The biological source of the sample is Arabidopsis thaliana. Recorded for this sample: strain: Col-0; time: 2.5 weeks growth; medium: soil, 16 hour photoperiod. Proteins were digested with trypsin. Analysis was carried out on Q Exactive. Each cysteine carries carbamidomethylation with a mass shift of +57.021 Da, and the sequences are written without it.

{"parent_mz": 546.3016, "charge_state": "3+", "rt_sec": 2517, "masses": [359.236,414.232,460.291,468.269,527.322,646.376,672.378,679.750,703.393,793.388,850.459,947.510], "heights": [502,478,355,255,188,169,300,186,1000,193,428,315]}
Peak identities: [(359.236, "y3 +AIR"), (460.291, "y4 +T"), (646.376, "y5 +W"), (703.393, "y6 +G"), (850.459, "y7 +F"), (947.510, "y8 +P"), (414.232, "b4"), (527.322, "b5 +L"), (672.378, "b6-H2O")]
Peptide: NTVVLYPFGWTAIR [tentative, 50%]; NTVVLYPFGWTALR [tentative, 50%]
Precursor neutral mass: 1635.883 Da